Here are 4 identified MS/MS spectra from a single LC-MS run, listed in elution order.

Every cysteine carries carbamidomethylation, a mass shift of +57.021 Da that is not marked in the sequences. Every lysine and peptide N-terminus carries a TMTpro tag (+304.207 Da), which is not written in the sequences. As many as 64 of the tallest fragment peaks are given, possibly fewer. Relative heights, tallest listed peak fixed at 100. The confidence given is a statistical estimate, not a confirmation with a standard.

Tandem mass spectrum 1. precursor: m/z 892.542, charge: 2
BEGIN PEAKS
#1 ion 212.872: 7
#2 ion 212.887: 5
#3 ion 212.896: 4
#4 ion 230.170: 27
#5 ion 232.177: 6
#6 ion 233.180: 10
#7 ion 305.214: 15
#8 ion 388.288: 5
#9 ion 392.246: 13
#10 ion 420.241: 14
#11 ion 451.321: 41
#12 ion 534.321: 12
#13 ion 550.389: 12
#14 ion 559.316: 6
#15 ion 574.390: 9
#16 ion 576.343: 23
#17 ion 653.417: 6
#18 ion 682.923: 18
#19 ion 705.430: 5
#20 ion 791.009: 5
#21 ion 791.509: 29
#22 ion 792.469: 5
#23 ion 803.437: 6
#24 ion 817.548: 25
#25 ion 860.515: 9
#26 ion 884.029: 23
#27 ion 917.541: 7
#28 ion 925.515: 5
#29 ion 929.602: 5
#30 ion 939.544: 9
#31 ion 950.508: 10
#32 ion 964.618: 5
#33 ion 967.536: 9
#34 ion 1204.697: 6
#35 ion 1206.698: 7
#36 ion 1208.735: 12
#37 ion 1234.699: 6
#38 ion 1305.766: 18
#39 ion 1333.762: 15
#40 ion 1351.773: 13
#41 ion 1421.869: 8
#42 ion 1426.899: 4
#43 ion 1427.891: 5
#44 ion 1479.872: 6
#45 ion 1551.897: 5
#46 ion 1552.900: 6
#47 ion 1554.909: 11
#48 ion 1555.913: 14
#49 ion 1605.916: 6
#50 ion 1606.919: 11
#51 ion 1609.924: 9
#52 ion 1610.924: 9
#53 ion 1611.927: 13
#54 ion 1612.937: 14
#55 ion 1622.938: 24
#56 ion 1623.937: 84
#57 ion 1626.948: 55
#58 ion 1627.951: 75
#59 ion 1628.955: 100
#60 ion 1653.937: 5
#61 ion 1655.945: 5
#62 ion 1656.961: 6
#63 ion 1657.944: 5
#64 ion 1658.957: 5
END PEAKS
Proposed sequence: DRPFFPGLVK, very strong, 99%
Share of listed intensity explained: 30%
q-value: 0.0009
Identified fragments:
BEGIN PEAKS
#1 ion 212.872: 7 (n/a)
#2 ion 212.887: 5 (n/a)
#3 ion 212.896: 4 (n/a)
#4 ion 230.170: 27 (n/a)
#5 ion 232.177: 6 (n/a)
#6 ion 233.180: 10 (n/a)
#7 ion 305.214: 15 (intact tag)
#8 ion 388.288: 5 (n/a)
#9 ion 392.246: 13 (a1)
#10 ion 420.241: 14 (b1)
#11 ion 451.321: 41 (y1)
#12 ion 534.321: 12 (n/a)
#13 ion 550.389: 12 (y2)
#14 ion 559.316: 6 (b2-17)
#15 ion 574.390: 9 (n/a)
#16 ion 576.343: 23 (b2)
#17 ion 653.417: 6 (n/a)
#18 ion 682.923: 18 (y9^2)
#19 ion 705.430: 5 (n/a)
#20 ion 791.009: 5 (n/a)
#21 ion 791.509: 29 (n/a)
#22 ion 792.469: 5 (n/a)
#23 ion 803.437: 6 (b4-17)
#24 ion 817.548: 25 (y5)
#25 ion 860.515: 9 (n/a)
#26 ion 884.029: 23 (precursor-17^2)
#27 ion 917.541: 7 (n/a)
#28 ion 925.515: 5 (n/a)
#29 ion 929.602: 5 (n/a)
#30 ion 939.544: 9 (a5)
#31 ion 950.508: 10 (b5-17)
#32 ion 964.618: 5 (y6)
#33 ion 967.536: 9 (b5)
#34 ion 1204.697: 6 (n/a)
#35 ion 1206.698: 7 (a8)
#36 ion 1208.735: 12 (y8)
#37 ion 1234.699: 6 (b8)
#38 ion 1305.766: 18 (a9)
#39 ion 1333.762: 15 (b9)
#40 ion 1351.773: 13 (n/a)
#41 ion 1421.869: 8 (n/a)
#42 ion 1426.899: 4 (n/a)
#43 ion 1427.891: 5 (n/a)
#44 ion 1479.872: 6 (n/a)
#45 ion 1551.897: 5 (n/a)
#46 ion 1552.900: 6 (n/a)
#47 ion 1554.909: 11 (n/a)
#48 ion 1555.913: 14 (n/a)
#49 ion 1605.916: 6 (n/a)
#50 ion 1606.919: 11 (n/a)
#51 ion 1609.924: 9 (n/a)
#52 ion 1610.924: 9 (n/a)
#53 ion 1611.927: 13 (n/a)
#54 ion 1612.937: 14 (n/a)
#55 ion 1622.938: 24 (n/a)
#56 ion 1623.937: 84 (n/a)
#57 ion 1626.948: 55 (n/a)
#58 ion 1627.951: 75 (n/a)
#59 ion 1628.955: 100 (n/a)
#60 ion 1653.937: 5 (n/a)
#61 ion 1655.945: 5 (n/a)
#62 ion 1656.961: 6 (n/a)
#63 ion 1657.944: 5 (n/a)
#64 ion 1658.957: 5 (n/a)
END PEAKS

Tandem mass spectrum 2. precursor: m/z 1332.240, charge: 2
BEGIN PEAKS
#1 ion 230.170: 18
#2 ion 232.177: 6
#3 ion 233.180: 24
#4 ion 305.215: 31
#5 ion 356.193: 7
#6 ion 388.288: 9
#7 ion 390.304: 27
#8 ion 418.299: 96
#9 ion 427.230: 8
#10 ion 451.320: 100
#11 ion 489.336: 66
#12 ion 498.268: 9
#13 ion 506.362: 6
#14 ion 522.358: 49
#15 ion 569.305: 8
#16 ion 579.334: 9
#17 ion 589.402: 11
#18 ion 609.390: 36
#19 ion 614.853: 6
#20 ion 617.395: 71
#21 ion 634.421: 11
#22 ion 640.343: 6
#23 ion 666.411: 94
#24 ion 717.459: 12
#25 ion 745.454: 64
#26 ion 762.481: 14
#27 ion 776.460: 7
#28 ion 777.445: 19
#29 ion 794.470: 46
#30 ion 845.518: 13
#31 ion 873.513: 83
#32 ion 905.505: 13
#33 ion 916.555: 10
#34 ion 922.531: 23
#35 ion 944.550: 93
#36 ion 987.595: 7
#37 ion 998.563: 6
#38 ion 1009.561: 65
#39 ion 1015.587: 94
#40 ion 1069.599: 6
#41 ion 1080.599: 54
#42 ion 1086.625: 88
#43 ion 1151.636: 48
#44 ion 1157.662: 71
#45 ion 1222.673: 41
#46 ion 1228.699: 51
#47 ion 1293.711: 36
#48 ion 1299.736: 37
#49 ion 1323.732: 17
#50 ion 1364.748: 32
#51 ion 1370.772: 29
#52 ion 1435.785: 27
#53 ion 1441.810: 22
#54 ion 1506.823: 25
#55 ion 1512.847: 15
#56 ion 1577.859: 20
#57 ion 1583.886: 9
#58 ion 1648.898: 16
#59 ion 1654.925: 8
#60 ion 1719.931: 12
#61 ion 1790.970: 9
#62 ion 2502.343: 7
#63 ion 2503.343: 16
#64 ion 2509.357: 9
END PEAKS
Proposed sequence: LAQQQAAAAAAAAAAASQQGSAK, very strong, 99%
Share of listed intensity explained: 91%
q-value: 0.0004
Identified fragments:
BEGIN PEAKS
#1 ion 230.170: 18 (n/a)
#2 ion 232.177: 6 (n/a)
#3 ion 233.180: 24 (n/a)
#4 ion 305.215: 31 (intact tag)
#5 ion 356.193: 7 (n/a)
#6 ion 388.288: 9 (n/a)
#7 ion 390.304: 27 (a1)
#8 ion 418.299: 96 (b1)
#9 ion 427.230: 8 (n/a)
#10 ion 451.320: 100 (y1)
#11 ion 489.336: 66 (b2)
#12 ion 498.268: 9 (n/a)
#13 ion 506.362: 6 (n/a)
#14 ion 522.358: 49 (y2)
#15 ion 569.305: 8 (n/a)
#16 ion 579.334: 9 (n/a)
#17 ion 589.402: 11 (a3)
#18 ion 609.390: 36 (y3)
#19 ion 614.853: 6 (n/a)
#20 ion 617.395: 71 (b3)
#21 ion 634.421: 11 (n/a)
#22 ion 640.343: 6 (n/a)
#23 ion 666.411: 94 (y4)
#24 ion 717.459: 12 (a4)
#25 ion 745.454: 64 (b4)
#26 ion 762.481: 14 (n/a)
#27 ion 776.460: 7 (y5-18)
#28 ion 777.445: 19 (y5-17)
#29 ion 794.470: 46 (y5)
#30 ion 845.518: 13 (a5)
#31 ion 873.513: 83 (b5)
#32 ion 905.505: 13 (y6-17)
#33 ion 916.555: 10 (a6)
#34 ion 922.531: 23 (y6)
#35 ion 944.550: 93 (b6)
#36 ion 987.595: 7 (a7)
#37 ion 998.563: 6 (b7-17)
#38 ion 1009.561: 65 (y7)
#39 ion 1015.587: 94 (b7)
#40 ion 1069.599: 6 (b8-17)
#41 ion 1080.599: 54 (y8)
#42 ion 1086.625: 88 (b8)
#43 ion 1151.636: 48 (y9)
#44 ion 1157.662: 71 (b9)
#45 ion 1222.673: 41 (y10)
#46 ion 1228.699: 51 (b10)
#47 ion 1293.711: 36 (y11)
#48 ion 1299.736: 37 (b11)
#49 ion 1323.732: 17 (precursor-17^2)
#50 ion 1364.748: 32 (y12)
#51 ion 1370.772: 29 (b12)
#52 ion 1435.785: 27 (y13)
#53 ion 1441.810: 22 (b13)
#54 ion 1506.823: 25 (y14)
#55 ion 1512.847: 15 (b14)
#56 ion 1577.859: 20 (y15)
#57 ion 1583.886: 9 (b15)
#58 ion 1648.898: 16 (y16)
#59 ion 1654.925: 8 (b16)
#60 ion 1719.931: 12 (y17)
#61 ion 1790.970: 9 (y18)
#62 ion 2502.343: 7 (n/a)
#63 ion 2503.343: 16 (n/a)
#64 ion 2509.357: 9 (n/a)
END PEAKS

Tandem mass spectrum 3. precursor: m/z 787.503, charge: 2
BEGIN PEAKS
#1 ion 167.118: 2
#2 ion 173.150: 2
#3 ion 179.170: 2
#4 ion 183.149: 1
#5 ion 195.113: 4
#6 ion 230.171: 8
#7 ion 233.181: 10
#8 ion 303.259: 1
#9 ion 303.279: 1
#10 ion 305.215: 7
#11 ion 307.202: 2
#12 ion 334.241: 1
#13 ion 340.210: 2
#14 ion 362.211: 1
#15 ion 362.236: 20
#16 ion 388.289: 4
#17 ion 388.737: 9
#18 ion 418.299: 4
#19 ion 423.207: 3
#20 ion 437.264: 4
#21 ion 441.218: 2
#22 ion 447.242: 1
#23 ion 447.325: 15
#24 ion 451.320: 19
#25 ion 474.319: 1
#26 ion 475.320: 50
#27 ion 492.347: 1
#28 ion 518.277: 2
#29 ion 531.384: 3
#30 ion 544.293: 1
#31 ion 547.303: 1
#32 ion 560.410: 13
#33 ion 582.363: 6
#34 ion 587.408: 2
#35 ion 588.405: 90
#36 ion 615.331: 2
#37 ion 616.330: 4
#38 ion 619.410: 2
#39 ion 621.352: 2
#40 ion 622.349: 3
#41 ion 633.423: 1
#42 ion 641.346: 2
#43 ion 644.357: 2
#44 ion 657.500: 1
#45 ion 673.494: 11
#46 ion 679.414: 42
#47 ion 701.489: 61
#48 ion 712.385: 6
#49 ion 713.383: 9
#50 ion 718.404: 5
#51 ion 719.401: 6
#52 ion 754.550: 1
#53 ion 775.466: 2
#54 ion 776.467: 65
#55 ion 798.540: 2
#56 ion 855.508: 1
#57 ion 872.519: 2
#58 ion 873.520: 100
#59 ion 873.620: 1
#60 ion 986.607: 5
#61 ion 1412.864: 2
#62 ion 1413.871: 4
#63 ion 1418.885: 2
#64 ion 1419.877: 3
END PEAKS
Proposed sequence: GLLLPPPMK, very strong, 99%
Share of listed intensity explained: 82%
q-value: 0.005
Identified fragments:
BEGIN PEAKS
#1 ion 167.118: 2 (int. PP-28)
#2 ion 173.150: 2 (n/a)
#3 ion 179.170: 2 (n/a)
#4 ion 183.149: 1 (n/a)
#5 ion 195.113: 4 (int. PP)
#6 ion 230.171: 8 (n/a)
#7 ion 233.181: 10 (n/a)
#8 ion 303.259: 1 (n/a)
#9 ion 303.279: 1 (n/a)
#10 ion 305.215: 7 (intact tag)
#11 ion 307.202: 2 (n/a)
#12 ion 334.241: 1 (a1)
#13 ion 340.210: 2 (n/a)
#14 ion 362.211: 1 (n/a)
#15 ion 362.236: 20 (b1)
#16 ion 388.289: 4 (n/a)
#17 ion 388.737: 9 (y4^2)
#18 ion 418.299: 4 (n/a)
#19 ion 423.207: 3 (int. PPPM)
#20 ion 437.264: 4 (y5^2)
#21 ion 441.218: 2 (n/a)
#22 ion 447.242: 1 (n/a)
#23 ion 447.325: 15 (a2)
#24 ion 451.320: 19 (y1)
#25 ion 474.319: 1 (n/a)
#26 ion 475.320: 50 (b2)
#27 ion 492.347: 1 (n/a)
#28 ion 518.277: 2 (n/a)
#29 ion 531.384: 3 (n/a)
#30 ion 544.293: 1 (n/a)
#31 ion 547.303: 1 (n/a)
#32 ion 560.410: 13 (a3)
#33 ion 582.363: 6 (y2)
#34 ion 587.408: 2 (n/a)
#35 ion 588.405: 90 (b3)
#36 ion 615.331: 2 (n/a)
#37 ion 616.330: 4 (n/a)
#38 ion 619.410: 2 (n/a)
#39 ion 621.352: 2 (n/a)
#40 ion 622.349: 3 (n/a)
#41 ion 633.423: 1 (n/a)
#42 ion 641.346: 2 (n/a)
#43 ion 644.357: 2 (n/a)
#44 ion 657.500: 1 (n/a)
#45 ion 673.494: 11 (a4)
#46 ion 679.414: 42 (y3)
#47 ion 701.489: 61 (b4)
#48 ion 712.385: 6 (n/a)
#49 ion 713.383: 9 (n/a)
#50 ion 718.404: 5 (n/a)
#51 ion 719.401: 6 (n/a)
#52 ion 754.550: 1 (n/a)
#53 ion 775.466: 2 (n/a)
#54 ion 776.467: 65 (y4)
#55 ion 798.540: 2 (b5)
#56 ion 855.508: 1 (n/a)
#57 ion 872.519: 2 (n/a)
#58 ion 873.520: 100 (y5)
#59 ion 873.620: 1 (n/a)
#60 ion 986.607: 5 (y6)
#61 ion 1412.864: 2 (n/a)
#62 ion 1413.871: 4 (n/a)
#63 ion 1418.885: 2 (n/a)
#64 ion 1419.877: 3 (n/a)
END PEAKS

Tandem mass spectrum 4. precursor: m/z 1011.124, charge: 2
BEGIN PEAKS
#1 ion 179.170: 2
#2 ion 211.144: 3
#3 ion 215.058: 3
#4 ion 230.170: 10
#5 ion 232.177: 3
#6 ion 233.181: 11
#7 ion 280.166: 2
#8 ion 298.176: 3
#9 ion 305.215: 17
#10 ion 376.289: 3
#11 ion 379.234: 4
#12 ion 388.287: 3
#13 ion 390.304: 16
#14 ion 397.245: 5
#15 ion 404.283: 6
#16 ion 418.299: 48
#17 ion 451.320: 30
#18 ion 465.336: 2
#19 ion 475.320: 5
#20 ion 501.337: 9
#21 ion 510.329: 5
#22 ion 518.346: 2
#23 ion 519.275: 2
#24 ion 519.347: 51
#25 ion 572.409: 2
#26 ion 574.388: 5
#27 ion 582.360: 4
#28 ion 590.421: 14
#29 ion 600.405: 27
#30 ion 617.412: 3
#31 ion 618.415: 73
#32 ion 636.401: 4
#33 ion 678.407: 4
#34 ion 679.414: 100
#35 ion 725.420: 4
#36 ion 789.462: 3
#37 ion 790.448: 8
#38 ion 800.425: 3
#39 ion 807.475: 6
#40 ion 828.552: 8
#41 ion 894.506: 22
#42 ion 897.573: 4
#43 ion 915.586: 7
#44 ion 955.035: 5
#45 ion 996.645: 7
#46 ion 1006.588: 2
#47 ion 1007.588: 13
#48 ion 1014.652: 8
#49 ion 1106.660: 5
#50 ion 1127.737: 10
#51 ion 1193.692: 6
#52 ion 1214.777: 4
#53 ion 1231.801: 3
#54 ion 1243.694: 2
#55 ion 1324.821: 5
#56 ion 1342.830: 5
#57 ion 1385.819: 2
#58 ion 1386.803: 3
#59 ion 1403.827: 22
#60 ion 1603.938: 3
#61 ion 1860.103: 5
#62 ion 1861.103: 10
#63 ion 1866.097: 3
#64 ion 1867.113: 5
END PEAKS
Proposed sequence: ITVPLSVISQPMK, very strong, 99%
Share of listed intensity explained: 82%
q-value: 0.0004
Identified fragments:
BEGIN PEAKS
#1 ion 179.170: 2 (n/a)
#2 ion 211.144: 3 (int. PL)
#3 ion 215.058: 3 (n/a)
#4 ion 230.170: 10 (n/a)
#5 ion 232.177: 3 (n/a)
#6 ion 233.181: 11 (n/a)
#7 ion 280.166: 2 (int. TVP-18)
#8 ion 298.176: 3 (int. TVP)
#9 ion 305.215: 17 (intact tag)
#10 ion 376.289: 3 (n/a)
#11 ion 379.234: 4 (n/a)
#12 ion 388.287: 3 (n/a)
#13 ion 390.304: 16 (a1)
#14 ion 397.245: 5 (int. VPLS)
#15 ion 404.283: 6 (n/a)
#16 ion 418.299: 48 (b1)
#17 ion 451.320: 30 (y1)
#18 ion 465.336: 2 (n/a)
#19 ion 475.320: 5 (n/a)
#20 ion 501.337: 9 (b2-18)
#21 ion 510.329: 5 (int. PLSVI)
#22 ion 518.346: 2 (n/a)
#23 ion 519.275: 2 (n/a)
#24 ion 519.347: 51 (b2)
#25 ion 572.409: 2 (n/a)
#26 ion 574.388: 5 (n/a)
#27 ion 582.360: 4 (y2)
#28 ion 590.421: 14 (a3)
#29 ion 600.405: 27 (b3-18)
#30 ion 617.412: 3 (n/a)
#31 ion 618.415: 73 (b3)
#32 ion 636.401: 4 (n/a)
#33 ion 678.407: 4 (n/a)
#34 ion 679.414: 100 (y3)
#35 ion 725.420: 4 (n/a)
#36 ion 789.462: 3 (y4-18)
#37 ion 790.448: 8 (y4-17)
#38 ion 800.425: 3 (n/a)
#39 ion 807.475: 6 (y4)
#40 ion 828.552: 8 (b5)
#41 ion 894.506: 22 (y5)
#42 ion 897.573: 4 (b6-18)
#43 ion 915.586: 7 (b6)
#44 ion 955.035: 5 (n/a)
#45 ion 996.645: 7 (b7-18)
#46 ion 1006.588: 2 (n/a)
#47 ion 1007.588: 13 (y6)
#48 ion 1014.652: 8 (b7)
#49 ion 1106.660: 5 (y7)
#50 ion 1127.737: 10 (b8)
#51 ion 1193.692: 6 (y8)
#52 ion 1214.777: 4 (b9)
#53 ion 1231.801: 3 (n/a)
#54 ion 1243.694: 2 (n/a)
#55 ion 1324.821: 5 (b10-18)
#56 ion 1342.830: 5 (b10)
#57 ion 1385.819: 2 (y10-18)
#58 ion 1386.803: 3 (y10-17)
#59 ion 1403.827: 22 (y10)
#60 ion 1603.938: 3 (y12)
#61 ion 1860.103: 5 (n/a)
#62 ion 1861.103: 10 (n/a)
#63 ion 1866.097: 3 (n/a)
#64 ion 1867.113: 5 (n/a)
END PEAKS

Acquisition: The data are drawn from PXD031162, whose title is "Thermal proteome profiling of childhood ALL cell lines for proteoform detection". organism=Homo sapiens. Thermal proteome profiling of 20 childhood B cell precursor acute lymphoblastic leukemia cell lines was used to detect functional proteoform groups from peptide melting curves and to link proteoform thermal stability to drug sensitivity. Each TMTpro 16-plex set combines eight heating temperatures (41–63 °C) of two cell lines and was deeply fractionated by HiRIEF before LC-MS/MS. Recorded for this sample: material: cells; health: childhood B cell precursor acute lymphoblastic leukemia; extract: soluble protein after heat treatment; fraction: 56. Digestion protease: trypsin. Fragmentation was carried out by HCD, with Q Exactive HF as the instrument.